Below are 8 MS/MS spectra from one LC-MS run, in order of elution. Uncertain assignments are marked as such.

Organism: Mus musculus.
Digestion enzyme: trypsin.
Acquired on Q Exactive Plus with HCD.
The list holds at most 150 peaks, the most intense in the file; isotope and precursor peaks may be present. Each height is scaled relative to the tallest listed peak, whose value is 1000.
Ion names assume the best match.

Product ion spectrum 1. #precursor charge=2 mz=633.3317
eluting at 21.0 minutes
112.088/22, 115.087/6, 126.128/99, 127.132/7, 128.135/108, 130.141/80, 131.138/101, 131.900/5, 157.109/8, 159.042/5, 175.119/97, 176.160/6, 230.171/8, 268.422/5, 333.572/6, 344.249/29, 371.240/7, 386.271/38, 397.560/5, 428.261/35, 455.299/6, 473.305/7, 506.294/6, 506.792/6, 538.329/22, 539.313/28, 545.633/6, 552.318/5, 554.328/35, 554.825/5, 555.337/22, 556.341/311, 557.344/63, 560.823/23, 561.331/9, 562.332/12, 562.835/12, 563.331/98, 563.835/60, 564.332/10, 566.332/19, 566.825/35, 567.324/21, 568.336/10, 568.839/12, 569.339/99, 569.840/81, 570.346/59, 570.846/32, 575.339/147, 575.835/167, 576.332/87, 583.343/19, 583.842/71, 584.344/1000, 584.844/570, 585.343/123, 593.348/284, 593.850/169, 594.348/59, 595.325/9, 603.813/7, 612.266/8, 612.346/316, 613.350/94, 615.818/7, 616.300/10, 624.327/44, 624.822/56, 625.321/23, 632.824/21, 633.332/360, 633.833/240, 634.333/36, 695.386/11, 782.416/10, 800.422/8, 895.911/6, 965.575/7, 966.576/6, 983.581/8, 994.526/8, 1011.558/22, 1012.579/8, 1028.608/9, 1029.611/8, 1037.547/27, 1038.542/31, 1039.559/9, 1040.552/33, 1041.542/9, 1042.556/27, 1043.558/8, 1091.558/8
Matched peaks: 175.119 [y1 +R], 371.240 [y3 +PV], 428.261 [y4 +G], 612.346 [y6 +PS], 386.271 [b1 +[TMT6plex]-R], 473.305 [b2 +S], 1091.558 [b8], 157.109 [y1-H2O], 595.325 [y6-NH3], 695.386 [y7-H3PO4], 782.416 [y8-H3PO4], 455.299 [b2-H2O], 556.341 [b3-H3PO4], 584.344 [parent-H3PO4++], 624.327 [parent-H2O++], 624.822 [parent-NH3++], 633.332 [parent++], 112.088 [imm(R-NH3)], 230.171 [whole tag], 126.128 [tag reporter], 127.132 [tag reporter], 128.135 [tag reporter], 130.141 [tag reporter], 131.138 [tag reporter], 557.344 [b3-H3PO4 13C], 584.844 [parent-H3PO4++ 13C], 585.343 [parent-H3PO4++ 13C2], 613.350 [y6 13C], 625.321 [parent-NH3++ 13C], 633.833 [parent++ 13C], 634.333 [parent++ 13C2]
Sequences that fit:
1. [TMT6plex]-RST[Phospho]PSGPVR, probability 0.90
2. [TMT6plex]-RS[Phospho]TPSGPVR, probability 0.05
Molecular formula: C47[13C]4H90N16[15N]O18P; Precursor error: -0.3 ppm

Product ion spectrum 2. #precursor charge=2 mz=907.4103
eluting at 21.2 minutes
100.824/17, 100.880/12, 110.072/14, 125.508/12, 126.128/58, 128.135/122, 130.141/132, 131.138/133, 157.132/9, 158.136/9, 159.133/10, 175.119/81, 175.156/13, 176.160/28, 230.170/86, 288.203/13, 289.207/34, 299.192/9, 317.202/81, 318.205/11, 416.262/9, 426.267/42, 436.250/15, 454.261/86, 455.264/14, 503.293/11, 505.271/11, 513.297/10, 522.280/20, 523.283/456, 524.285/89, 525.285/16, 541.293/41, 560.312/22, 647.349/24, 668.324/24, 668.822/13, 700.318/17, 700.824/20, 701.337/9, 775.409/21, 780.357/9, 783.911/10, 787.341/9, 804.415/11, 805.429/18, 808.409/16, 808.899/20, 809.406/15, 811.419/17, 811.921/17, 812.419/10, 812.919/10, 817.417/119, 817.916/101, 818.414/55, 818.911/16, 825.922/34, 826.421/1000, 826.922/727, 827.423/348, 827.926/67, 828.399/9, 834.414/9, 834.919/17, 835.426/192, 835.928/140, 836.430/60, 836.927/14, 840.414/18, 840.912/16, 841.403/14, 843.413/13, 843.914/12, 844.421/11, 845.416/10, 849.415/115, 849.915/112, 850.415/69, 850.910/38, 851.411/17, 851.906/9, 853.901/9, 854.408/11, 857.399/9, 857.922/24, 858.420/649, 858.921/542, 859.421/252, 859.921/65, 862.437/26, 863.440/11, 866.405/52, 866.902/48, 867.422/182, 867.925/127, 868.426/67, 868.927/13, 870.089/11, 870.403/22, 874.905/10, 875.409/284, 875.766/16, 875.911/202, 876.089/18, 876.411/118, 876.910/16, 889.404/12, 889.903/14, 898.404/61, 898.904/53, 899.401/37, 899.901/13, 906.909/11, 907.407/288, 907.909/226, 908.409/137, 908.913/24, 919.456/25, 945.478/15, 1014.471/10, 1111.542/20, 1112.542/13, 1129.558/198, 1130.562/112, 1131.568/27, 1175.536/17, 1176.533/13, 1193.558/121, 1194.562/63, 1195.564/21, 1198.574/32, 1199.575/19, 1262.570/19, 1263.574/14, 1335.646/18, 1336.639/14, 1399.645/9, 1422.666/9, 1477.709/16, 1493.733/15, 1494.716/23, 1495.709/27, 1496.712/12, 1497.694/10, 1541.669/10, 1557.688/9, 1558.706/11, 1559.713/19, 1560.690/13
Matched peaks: 175.119 [y1 +R], 288.203 [y2 +L], 416.262 [y3 +Q], 503.293 [y4 +S], 560.312 [y5 +G], 647.349 [y6 +S], 775.409 [y7 +Q], 862.437 [y8 +S], 1193.558 [y11 +PSM[Oxidation]], 317.202 [b1 +[TMT6plex]-S], 454.261 [b2 +H], 945.478 [y9-CH4SO], 1129.558 [y11-CH4SO], 1175.536 [y11-H2O], 1262.570 [y12-H3PO4], 1399.645 [y13-H3PO4], 700.318 [y13-H3PO4++], 436.250 [b2-H2O], 523.283 [b3-H3PO4], 289.207 [a1], 426.267 [a2], 858.420 [parent-H3PO4++], 875.409 [parent-CH4SO++], 898.404 [parent-H2O++], 907.407 [parent++], 110.072 [imm(H)], 230.170 [whole tag], 126.128 [tag reporter], 128.135 [tag reporter], 130.141 [tag reporter], 131.138 [tag reporter], 318.205 [b1 13C], 455.264 [b2 13C], 524.285 [b3-H3PO4 13C], 525.285 [b3-H3PO4 13C2], 700.824 [y13-H3PO4++ 13C], 858.921 [parent-H3PO4++ 13C], 859.421 [parent-H3PO4++ 13C2], 859.921 [parent-H3PO4++ 13C3], 863.440 [y8 13C], 875.911 [parent-CH4SO++ 13C], 876.411 [parent-CH4SO++ 13C2], 876.910 [parent-CH4SO++ 13C3], 898.904 [parent-H2O++ 13C], 899.401 [parent-H2O++ 13C2], 899.901 [parent-H2O++ 13C3], 907.909 [parent++ 13C], 908.409 [parent++ 13C2], 908.913 [parent++ 13C3], 1130.562 [y11-CH4SO 13C], 1131.568 [y11-CH4SO 13C2], 1176.533 [y11-H2O 13C], 1194.562 [y11 13C], 1195.564 [y11 13C2], 1263.574 [y12-H3PO4 13C]
Sequences that fit:
1. [TMT6plex]-SHS[Phospho]PSM[Oxidation]SQSGSQLR, probability 0.95
Molecular formula: C66[13C]4H118N22[15N]O29PS; Precursor error: +1.8 ppm

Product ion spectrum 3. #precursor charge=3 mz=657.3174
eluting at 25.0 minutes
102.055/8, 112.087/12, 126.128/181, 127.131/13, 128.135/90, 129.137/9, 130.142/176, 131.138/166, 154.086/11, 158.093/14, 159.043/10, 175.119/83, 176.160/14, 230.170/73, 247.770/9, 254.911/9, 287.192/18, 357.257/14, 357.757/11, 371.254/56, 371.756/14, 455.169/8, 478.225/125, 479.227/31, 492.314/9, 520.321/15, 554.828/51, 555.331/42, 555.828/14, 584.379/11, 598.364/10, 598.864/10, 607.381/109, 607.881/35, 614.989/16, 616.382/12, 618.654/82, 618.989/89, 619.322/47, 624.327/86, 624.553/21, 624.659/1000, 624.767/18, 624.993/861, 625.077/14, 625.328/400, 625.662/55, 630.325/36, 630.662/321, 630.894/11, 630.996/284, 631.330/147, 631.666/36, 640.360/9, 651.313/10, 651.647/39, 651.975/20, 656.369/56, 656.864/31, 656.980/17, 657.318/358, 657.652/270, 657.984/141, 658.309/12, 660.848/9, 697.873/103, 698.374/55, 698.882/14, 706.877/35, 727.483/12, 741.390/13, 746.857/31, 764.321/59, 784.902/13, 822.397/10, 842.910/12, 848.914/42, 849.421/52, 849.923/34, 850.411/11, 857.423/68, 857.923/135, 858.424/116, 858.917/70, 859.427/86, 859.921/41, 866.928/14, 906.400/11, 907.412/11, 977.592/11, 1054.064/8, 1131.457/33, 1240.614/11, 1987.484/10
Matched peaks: 175.119 [y1 +R], 478.225 [y4 +SSE], 764.321 [y8], 287.192 [b1 +[TMT6plex]-G], 371.254 [b3++ +PK[TMT6plex]], 520.321 [b7++], 660.848 [b10++ +S[Phospho]GG], 746.857 [b12++ +GD], 158.093 [y1-NH3], 1131.457 [y13-H3PO4], 554.828 [b8-H3PO4++], 640.360 [b11-H3PO4++], 697.873 [b12-H3PO4++], 741.390 [b13-H3PO4++], 784.902 [b14-H3PO4++], 849.421 [b15-H3PO4++], 624.659 [parent-H3PO4+++], 651.313 [parent-H2O+++], 651.647 [parent-NH3+++], 657.318 [parent+++], 102.055 [imm(E)], 112.087 [imm(R-NH3)], 230.170 [whole tag], 126.128 [tag reporter], 127.131 [tag reporter], 128.135 [tag reporter], 129.137 [tag reporter], 130.142 [tag reporter], 131.138 [tag reporter], 371.756 [b3++ 13C], 479.227 [y4 13C], 555.331 [b8-H3PO4++ 13C], 555.828 [b8-H3PO4++ 13C2], 624.993 [parent-H3PO4+++ 13C], 625.328 [parent-H3PO4+++ 13C2], 625.662 [parent-H3PO4+++ 13C3], 651.975 [parent-NH3+++ 13C], 657.652 [parent+++ 13C], 657.984 [parent+++ 13C2], 698.374 [b12-H3PO4++ 13C], 698.882 [b12-H3PO4++ 13C2], 849.923 [b15-H3PO4++ 13C]
Sequences that fit:
1. [TMT6plex]-GPK[TMT6plex]PGSGS[Phospho]GGGDSSER, probability 0.90
2. [TMT6plex]-GPK[TMT6plex]PGS[Phospho]GSGGGDSSER, probability 0.10
Molecular formula: C71[13C]8H131N22[15N]2O32P; Precursor error: -0.2 ppm

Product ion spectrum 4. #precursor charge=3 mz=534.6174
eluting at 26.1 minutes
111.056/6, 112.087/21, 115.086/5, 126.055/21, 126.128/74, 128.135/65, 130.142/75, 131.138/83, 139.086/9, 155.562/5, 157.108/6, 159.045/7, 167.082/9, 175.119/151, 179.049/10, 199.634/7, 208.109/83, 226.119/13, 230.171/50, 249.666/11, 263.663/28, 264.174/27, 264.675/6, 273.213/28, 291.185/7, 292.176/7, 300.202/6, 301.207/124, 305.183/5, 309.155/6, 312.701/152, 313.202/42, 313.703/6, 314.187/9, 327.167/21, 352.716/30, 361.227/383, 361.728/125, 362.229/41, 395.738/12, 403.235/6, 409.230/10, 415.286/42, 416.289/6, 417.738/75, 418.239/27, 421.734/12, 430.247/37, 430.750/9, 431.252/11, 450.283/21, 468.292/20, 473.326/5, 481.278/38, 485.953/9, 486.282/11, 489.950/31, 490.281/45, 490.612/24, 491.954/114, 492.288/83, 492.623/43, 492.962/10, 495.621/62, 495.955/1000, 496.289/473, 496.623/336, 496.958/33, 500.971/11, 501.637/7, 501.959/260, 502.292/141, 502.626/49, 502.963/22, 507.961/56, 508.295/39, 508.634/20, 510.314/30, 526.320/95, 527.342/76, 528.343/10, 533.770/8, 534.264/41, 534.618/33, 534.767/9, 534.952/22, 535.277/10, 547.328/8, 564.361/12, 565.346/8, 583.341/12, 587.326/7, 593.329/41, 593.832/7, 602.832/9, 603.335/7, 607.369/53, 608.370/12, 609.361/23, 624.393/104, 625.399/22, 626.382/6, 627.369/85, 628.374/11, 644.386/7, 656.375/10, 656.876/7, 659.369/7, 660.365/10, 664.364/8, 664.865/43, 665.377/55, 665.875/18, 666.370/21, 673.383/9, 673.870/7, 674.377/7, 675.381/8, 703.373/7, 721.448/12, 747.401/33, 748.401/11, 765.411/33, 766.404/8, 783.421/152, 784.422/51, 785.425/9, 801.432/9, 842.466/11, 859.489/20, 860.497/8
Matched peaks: 175.119 [y1 +R], 527.342 [y4 +PVR], 264.174 [y4++], 624.393 [y5 +P], 312.701 [y5++], 721.448 [y6 +P], 361.227 [y6++], 301.207 [b1 +[TMT6plex]-A], 526.320 [b3 +PQ], 627.369 [b4 +T], 157.108 [y1-H2O], 510.314 [y4-NH3], 607.369 [y5-NH3], 352.716 [y6-NH3++], 395.738 [y7-H3PO4++], 609.361 [b4-H2O], 783.421 [b6-H3PO4], 665.377 [b11-H3PO4++], 273.213 [a1], 501.959 [parent-H3PO4+++], 534.618 [parent+++], 226.119 [PQ internal], 309.155 [PQT-H2O internal], 327.167 [PQT internal], 450.283 [PPVR internal], 112.087 [imm(R-NH3)], 230.171 [whole tag], 126.128 [tag reporter], 128.135 [tag reporter], 130.142 [tag reporter], 131.138 [tag reporter], 264.675 [y4++ 13C], 313.202 [y5++ 13C], 313.703 [y5++ 13C2], 361.728 [y6++ 13C], 362.229 [y6++ 13C2], 502.292 [parent-H3PO4+++ 13C], 502.626 [parent-H3PO4+++ 13C2], 502.963 [parent-H3PO4+++ 13C3], 528.343 [y4 13C], 534.952 [parent+++ 13C], 608.370 [y5-NH3 13C], 625.399 [y5 13C], 628.374 [b4 13C], 665.875 [b11-H3PO4++ 13C], 784.422 [b6-H3PO4 13C], 785.425 [b6-H3PO4 13C2]
Sequences that fit:
1. [TMT6plex]-APQTSS[Phospho]PPPVRR, probability 0.98
Molecular formula: C63[13C]4H114N20[15N]O22P; Precursor error: +0.9 ppm

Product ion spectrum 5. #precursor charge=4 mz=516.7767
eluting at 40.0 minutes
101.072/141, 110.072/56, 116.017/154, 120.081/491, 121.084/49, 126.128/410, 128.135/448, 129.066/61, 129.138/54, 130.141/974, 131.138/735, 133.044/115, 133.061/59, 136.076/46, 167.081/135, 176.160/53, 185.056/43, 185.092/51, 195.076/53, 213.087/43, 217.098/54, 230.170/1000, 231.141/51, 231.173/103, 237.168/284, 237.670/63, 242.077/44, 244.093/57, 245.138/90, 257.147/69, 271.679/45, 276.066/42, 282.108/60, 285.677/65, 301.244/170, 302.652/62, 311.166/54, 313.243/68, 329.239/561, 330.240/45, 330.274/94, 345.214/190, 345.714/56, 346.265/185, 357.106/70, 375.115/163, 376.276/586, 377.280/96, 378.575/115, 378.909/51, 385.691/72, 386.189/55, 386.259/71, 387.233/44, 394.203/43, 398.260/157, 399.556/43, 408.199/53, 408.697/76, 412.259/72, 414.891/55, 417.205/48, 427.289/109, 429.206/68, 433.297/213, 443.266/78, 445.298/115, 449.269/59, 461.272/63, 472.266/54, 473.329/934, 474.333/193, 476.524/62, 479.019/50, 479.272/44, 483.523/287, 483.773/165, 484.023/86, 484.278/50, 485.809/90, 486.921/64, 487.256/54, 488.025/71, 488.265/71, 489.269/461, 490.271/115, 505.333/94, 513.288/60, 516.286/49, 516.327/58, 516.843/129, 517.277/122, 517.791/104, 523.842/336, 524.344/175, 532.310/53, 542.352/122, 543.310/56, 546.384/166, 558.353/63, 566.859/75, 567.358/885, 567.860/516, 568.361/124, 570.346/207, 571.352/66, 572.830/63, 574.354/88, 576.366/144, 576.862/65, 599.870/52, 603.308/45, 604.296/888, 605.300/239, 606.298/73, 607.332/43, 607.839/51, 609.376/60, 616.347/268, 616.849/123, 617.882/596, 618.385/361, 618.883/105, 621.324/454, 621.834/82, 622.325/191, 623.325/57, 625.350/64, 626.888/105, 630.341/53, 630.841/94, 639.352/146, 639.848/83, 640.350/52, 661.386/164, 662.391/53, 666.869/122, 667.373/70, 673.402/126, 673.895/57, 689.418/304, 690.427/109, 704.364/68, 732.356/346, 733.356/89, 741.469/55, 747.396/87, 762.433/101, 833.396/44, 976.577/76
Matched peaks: 376.276 [y1 +K[TMT6plex]], 473.329 [y2 +P], 237.168 [y2++], 394.203 [y4++ +FS[Phospho]], 572.830 [y5++ +K[TMT6plex]], 616.347 [y6++ +S], 666.869 [y7++ +T], 329.239 [b1 +[TMT6plex]-V], 489.269 [b2 +C[Carbamidomethyl]], 604.296 [b3 +D], 732.356 [b4 +Q], 833.396 [b5 +T], 639.352 [b7++ +SK[TMT6plex]], 542.352 [y3-H3PO4], 271.679 [y3-H3PO4++], 689.418 [y4-H3PO4], 345.214 [y4-H3PO4++], 385.691 [y4-NH3++], 523.842 [y5-H3PO4++], 567.358 [y6-H3PO4++], 607.839 [y6-NH3++], 617.882 [y7-H3PO4++], 630.341 [b7-H2O++], 630.841 [b7-NH3++], 747.396 [b9-H3PO4++], 301.244 [a1], 461.272 [a2], 704.364 [a4], 244.093 [DQ internal], 276.066 [C[Carbamidomethyl]D internal], 427.289 [SK[TMT6plex]-H2O internal], 445.298 [SK[TMT6plex] internal], 505.333 [K[TMT6plex]F internal], 101.072 [imm(Q)], 120.081 [imm(F)], 133.044 [imm(C(cam))], 230.170 [whole tag], 126.128 [tag reporter], 128.135 [tag reporter], 129.138 [tag reporter], 130.141 [tag reporter], 131.138 [tag reporter], 121.084 [imm(F) 13C], 231.173 [whole tag 13C], 237.670 [y2++ 13C], 330.240 [b1 13C], 345.714 [y4-H3PO4++ 13C], 377.280 [y1 13C], 386.189 [y4-NH3++ 13C], 474.333 [y2 13C], 490.271 [b2 13C], 524.344 [y5-H3PO4++ 13C], 567.860 [y6-H3PO4++ 13C], 568.361 [y6-H3PO4++ 13C2], 605.300 [b3 13C], 606.298 [b3 13C2], 616.849 [y6++ 13C], 618.385 [y7-H3PO4++ 13C], 618.883 [y7-H3PO4++ 13C2], 639.848 [b7++ 13C], 640.350 [b7++ 13C2], 667.373 [y7++ 13C], 690.427 [y4-H3PO4 13C], 733.356 [b4 13C]
Sequences that fit:
1. [TMT6plex]-VC[Carbamidomethyl]DQTSK[TMT6plex]FS[Phospho]PK[TMT6plex], probability 0.99
Molecular formula: C79[13C]12H150N18[15N]3O28PS; Precursor error: +2.2 ppm

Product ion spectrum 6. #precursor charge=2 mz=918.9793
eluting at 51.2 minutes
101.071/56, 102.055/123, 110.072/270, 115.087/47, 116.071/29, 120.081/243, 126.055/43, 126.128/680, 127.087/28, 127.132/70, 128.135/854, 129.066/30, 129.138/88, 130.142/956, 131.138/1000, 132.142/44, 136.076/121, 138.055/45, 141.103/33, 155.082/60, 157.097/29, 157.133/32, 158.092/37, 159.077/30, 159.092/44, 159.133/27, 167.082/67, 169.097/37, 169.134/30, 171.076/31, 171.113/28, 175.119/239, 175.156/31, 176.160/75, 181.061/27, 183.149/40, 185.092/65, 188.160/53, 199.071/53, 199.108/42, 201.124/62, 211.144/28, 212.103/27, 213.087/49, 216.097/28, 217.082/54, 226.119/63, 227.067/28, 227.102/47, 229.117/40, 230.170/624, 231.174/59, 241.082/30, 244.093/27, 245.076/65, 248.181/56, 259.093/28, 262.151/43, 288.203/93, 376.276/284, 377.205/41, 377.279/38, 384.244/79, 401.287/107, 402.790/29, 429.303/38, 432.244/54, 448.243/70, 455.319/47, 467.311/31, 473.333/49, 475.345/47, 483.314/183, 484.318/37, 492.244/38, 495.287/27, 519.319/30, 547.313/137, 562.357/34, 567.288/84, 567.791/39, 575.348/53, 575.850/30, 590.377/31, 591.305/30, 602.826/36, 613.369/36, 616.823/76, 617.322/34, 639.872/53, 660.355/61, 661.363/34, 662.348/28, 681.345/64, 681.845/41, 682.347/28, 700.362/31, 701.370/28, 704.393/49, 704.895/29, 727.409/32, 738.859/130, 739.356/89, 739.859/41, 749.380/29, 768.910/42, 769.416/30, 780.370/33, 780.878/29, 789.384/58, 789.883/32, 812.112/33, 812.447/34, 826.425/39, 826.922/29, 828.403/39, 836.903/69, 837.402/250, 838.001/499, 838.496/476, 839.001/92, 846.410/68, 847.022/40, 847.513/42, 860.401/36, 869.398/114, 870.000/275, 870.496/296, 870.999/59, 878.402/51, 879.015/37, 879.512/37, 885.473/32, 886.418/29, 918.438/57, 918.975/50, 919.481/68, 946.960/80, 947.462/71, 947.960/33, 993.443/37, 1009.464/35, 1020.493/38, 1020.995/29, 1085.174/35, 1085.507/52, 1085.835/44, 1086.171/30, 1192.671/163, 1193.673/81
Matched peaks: 175.119 [y1 +R], 288.203 [y2 +L], 401.287 [y3 +L], 613.369 [y5 +PD], 727.409 [y6 +N], 377.205 [b1 +[TMT6plex]-M[Oxidation]], 448.243 [b2 +A], 547.313 [b3 +V], 158.092 [y1-NH3], 1192.671 [y11-H3PO4], 384.244 [b2-CH4SO], 483.314 [b3-CH4SO], 519.319 [a3], 918.975 [parent++], 230.170 [whole tag], 126.128 [tag reporter], 127.132 [tag reporter], 128.135 [tag reporter], 129.138 [tag reporter], 130.142 [tag reporter], 131.138 [tag reporter], 132.142 [tag reporter 13C], 231.174 [whole tag 13C], 484.318 [b3-CH4SO 13C], 919.481 [parent++ 13C], 1193.673 [y11-H3PO4 13C]
Sequences that fit:
1. [TMT6plex]-M[Oxidation]AVPIS[Phospho]VSNPDLLR, probability 0.65
2. [TMT6plex]-M[Oxidation]AVPISVS[Phospho]NPDLLR, probability 0.35

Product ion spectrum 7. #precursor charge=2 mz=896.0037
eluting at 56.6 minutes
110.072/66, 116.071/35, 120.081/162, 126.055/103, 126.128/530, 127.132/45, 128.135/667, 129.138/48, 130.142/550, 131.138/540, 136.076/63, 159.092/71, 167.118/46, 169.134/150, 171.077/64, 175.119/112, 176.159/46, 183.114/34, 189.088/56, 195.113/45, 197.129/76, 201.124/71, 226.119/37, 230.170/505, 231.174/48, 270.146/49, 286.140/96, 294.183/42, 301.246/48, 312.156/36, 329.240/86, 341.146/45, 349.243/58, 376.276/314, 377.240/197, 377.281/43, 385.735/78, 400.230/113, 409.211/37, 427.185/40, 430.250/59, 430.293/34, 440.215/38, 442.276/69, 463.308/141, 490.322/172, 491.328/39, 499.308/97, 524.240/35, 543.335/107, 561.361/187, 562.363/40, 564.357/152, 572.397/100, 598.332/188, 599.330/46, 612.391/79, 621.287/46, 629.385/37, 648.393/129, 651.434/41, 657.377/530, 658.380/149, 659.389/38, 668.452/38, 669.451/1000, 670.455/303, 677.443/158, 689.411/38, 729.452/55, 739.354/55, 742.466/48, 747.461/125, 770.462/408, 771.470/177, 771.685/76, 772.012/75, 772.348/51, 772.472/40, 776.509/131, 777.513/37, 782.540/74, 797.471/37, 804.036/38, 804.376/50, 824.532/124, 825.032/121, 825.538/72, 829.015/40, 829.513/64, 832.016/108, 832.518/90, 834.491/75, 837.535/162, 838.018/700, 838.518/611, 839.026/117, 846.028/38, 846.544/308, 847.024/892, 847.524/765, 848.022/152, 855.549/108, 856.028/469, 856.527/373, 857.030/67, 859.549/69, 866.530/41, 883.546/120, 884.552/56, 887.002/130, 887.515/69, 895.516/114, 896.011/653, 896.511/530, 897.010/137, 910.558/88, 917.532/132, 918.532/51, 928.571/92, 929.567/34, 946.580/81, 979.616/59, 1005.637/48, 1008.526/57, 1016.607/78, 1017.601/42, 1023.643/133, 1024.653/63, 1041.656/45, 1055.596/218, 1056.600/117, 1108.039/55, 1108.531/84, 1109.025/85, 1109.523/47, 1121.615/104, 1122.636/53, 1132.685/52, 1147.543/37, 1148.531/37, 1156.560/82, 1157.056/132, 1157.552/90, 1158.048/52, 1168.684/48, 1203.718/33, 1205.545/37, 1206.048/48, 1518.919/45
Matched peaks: 376.276 [y1 +K[TMT6plex]], 463.308 [y2 +S], 564.357 [y3 +T], 677.443 [y4 +L], 776.509 [y5 +V], 377.240 [b1 +[TMT6plex]-F], 490.322 [b2 +L], 561.361 [b3 +A], 648.393 [b4 +S], 747.461 [b5 +V], 834.491 [b6 +S], 859.549 [y6-H3PO4], 946.580 [y7-H3PO4], 1132.685 [y9-H3PO4], 1203.718 [y10-H3PO4], 729.452 [b5-H2O], 917.532 [b7-H3PO4], 1016.607 [b8-H3PO4], 349.243 [a1], 847.024 [parent-H3PO4++], 887.002 [parent-H2O++], 896.011 [parent++], 120.081 [imm(F)], 230.170 [whole tag], 126.128 [tag reporter], 127.132 [tag reporter], 128.135 [tag reporter], 129.138 [tag reporter], 130.142 [tag reporter], 131.138 [tag reporter], 231.174 [whole tag 13C], 377.281 [y1 13C], 491.328 [b2 13C], 562.363 [b3 13C], 777.513 [y5 13C], 847.524 [parent-H3PO4++ 13C], 848.022 [parent-H3PO4++ 13C2], 896.511 [parent++ 13C], 897.010 [parent++ 13C2], 918.532 [b7-H3PO4 13C]
Sequences that fit:
1. [TMT6plex]-FLASVST[Phospho]VLTSK[TMT6plex], probability 0.50
2. [TMT6plex]-FIASVST[Phospho]VLTSK[TMT6plex], probability 0.50

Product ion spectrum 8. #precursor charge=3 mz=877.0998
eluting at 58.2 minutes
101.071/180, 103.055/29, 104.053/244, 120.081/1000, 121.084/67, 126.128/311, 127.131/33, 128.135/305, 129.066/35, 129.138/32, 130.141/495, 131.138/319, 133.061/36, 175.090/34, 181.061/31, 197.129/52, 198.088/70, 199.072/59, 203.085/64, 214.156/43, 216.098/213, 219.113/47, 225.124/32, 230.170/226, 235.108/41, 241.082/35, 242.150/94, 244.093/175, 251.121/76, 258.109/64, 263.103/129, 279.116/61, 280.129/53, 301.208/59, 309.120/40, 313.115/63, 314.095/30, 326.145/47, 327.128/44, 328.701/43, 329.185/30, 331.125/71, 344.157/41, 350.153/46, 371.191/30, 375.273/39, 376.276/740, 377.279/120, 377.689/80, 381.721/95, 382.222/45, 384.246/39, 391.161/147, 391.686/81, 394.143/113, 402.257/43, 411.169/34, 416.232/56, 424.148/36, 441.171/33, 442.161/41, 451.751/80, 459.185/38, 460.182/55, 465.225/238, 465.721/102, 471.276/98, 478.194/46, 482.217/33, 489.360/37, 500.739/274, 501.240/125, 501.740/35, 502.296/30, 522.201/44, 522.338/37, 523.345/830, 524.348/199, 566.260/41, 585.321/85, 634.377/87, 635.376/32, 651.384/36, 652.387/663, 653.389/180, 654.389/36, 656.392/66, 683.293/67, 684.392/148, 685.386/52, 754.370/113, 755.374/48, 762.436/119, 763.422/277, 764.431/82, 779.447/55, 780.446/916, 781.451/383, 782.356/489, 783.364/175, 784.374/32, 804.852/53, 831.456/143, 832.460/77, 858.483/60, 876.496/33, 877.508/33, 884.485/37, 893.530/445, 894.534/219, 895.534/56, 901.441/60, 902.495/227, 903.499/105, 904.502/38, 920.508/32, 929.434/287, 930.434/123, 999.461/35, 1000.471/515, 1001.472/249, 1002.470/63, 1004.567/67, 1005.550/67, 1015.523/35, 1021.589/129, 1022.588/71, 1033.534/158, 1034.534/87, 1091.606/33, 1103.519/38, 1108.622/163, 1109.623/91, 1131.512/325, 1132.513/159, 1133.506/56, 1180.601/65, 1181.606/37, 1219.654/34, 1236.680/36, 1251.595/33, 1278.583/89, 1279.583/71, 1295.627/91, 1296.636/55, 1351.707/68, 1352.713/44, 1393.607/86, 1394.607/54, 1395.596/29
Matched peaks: 376.276 [y1 +K[TMT6plex]], 523.345 [y2 +F], 652.387 [y3 +E], 780.446 [y4 +Q], 893.530 [y5 +I], 1021.589 [y6 +Q], 1108.622 [y7 +S], 1236.680 [y8 +Q], 1351.707 [y9 +D], 301.208 [b1 +[TMT6plex]-A], 402.257 [b2 +T], 683.293 [b4 +S[Phospho]N], 929.434 [b6 +VF], 1000.471 [b7 +A], 1131.512 [b8 +M], 1278.583 [b9 +F], 1393.607 [b10 +D], 634.377 [y3-H2O], 762.436 [y4-H2O], 763.422 [y4-NH3], 381.721 [y4-H2O++], 1004.567 [y6-NH3], 502.296 [y6-H2O++], 1219.654 [y8-NH3], 384.246 [b2-H2O], 471.276 [b3-H3PO4], 585.321 [b4-H3PO4], 684.392 [b5-H3PO4], 831.456 [b6-H3PO4], 902.495 [b7-H3PO4], 1033.534 [b8-H3PO4], 1180.601 [b9-H3PO4], 1295.627 [b10-H3PO4], 901.441 [a6], 1103.519 [a8], 175.090 [AM-CO internal], 198.088 [QS-H2O internal], 203.085 [AM internal], 214.156 [QI-CO internal], 216.098 [QS internal], 219.113 [FA internal], 235.108 [FD-CO internal], 242.150 [QI internal], 244.093 [DQ internal], 251.121 [MF-CO internal], 258.109 [QE internal], 263.103 [FD internal], 279.116 [MF internal], 313.115 [DQS-H2O internal], 326.145 [QSQ-H2O internal], 329.185 [SQI internal], 331.125 [DQS internal], 344.157 [QSQ internal], 350.153 [FAM internal], 371.191 [IQE internal], 391.161 [FDQ internal], 394.143 [MFD internal], 459.185 [DQSQ internal], 478.194 [FDQS internal], 522.201 [MFDQ internal], 101.071 [imm(Q)], 104.053 [imm(M)], 120.081 [imm(F)], 230.170 [whole tag], 126.128 [tag reporter], 127.131 [tag reporter], 128.135 [tag reporter], 129.138 [tag reporter], 130.141 [tag reporter], 131.138 [tag reporter], 121.084 [imm(F) 13C], 377.279 [y1 13C], 382.222 [y4-H2O++ 13C], 524.348 [y2 13C], 635.376 [y3-H2O 13C], 653.389 [y3 13C], 654.389 [y3 13C2], 764.431 [y4-NH3 13C], 781.451 [y4 13C], 832.460 [b6-H3PO4 13C], 894.534 [y5 13C], 895.534 [y5 13C2], 903.499 [b7-H3PO4 13C], 904.502 [b7-H3PO4 13C2], 930.434 [b6 13C], 1001.472 [b7 13C], 1002.470 [b7 13C2], 1022.588 [y6 13C], 1034.534 [b8-H3PO4 13C], 1109.623 [y7 13C], 1132.513 [b8 13C], 1181.606 [b9-H3PO4 13C], 1279.583 [b9 13C], 1296.636 [b10-H3PO4 13C], 1352.713 [y9 13C], 1394.607 [b10 13C]
Sequences that fit:
1. [TMT6plex]-ATS[Phospho]NVFAMFDQSQIQEFK[TMT6plex], probability 0.95
Molecular formula: C109[13C]8H180N25[15N]2O37PS; Precursor error: +2.8 ppm